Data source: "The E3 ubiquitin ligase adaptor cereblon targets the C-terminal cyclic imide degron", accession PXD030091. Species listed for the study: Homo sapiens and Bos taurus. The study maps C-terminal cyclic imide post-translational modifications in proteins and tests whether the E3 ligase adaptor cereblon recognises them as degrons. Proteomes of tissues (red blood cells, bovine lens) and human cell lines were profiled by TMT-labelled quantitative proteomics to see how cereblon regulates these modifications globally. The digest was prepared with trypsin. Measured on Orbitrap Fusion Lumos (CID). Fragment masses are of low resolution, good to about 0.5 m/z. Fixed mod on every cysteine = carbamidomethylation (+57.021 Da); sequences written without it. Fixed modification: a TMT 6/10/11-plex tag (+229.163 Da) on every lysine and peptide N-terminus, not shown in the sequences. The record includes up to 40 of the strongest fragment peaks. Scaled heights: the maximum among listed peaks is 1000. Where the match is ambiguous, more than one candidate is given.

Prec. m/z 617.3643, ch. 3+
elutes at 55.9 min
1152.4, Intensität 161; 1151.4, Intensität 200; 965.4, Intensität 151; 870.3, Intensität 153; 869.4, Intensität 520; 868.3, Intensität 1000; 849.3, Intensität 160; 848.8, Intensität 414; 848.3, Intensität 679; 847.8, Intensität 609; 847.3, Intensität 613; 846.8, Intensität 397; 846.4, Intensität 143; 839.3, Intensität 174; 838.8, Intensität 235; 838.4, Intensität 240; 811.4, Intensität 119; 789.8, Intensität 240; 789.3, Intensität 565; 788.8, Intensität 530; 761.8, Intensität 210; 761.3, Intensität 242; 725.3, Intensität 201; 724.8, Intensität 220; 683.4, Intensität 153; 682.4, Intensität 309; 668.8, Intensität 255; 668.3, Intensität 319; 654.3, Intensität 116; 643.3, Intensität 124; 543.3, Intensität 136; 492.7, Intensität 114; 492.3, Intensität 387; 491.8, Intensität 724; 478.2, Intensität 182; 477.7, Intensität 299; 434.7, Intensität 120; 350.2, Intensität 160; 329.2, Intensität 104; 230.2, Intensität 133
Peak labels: 329.2 b(1)+, 350.2 b(4)++, 434.7 y(7)++, 491.8 b(7)++, 543.3 b(3)+, 643.3 y(5)+, 654.3 y(11)++, 668.3 b(10)++, 682.4 b(4)-NH3+, 683.4 b(4)-NH3+ 13C, 724.8 b(11)++, 761.3 y(13)++, 789.3 b(12)++, 838.4 b(13)++, 868.3 y(7)+, 869.4 y(7)+ 13C, 1151.4 y(10)+, 1152.4 y(10)+ 13C
Peptide: VTLRPGEPQQLQVR
Posterior probability: 99%
Close rivals: none
Modifications: only the fixed ones
Molecular formula: C78[13C]4H141N24[15N]O23
Share of listed intensity explained: 46%
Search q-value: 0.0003
From protein: Integrin beta-7 (ITGB7, P26010)
Residues: 130-143
Species: Homo sapiens
Stretches of unproven order: T2-L3, P5-E7, P8-Q9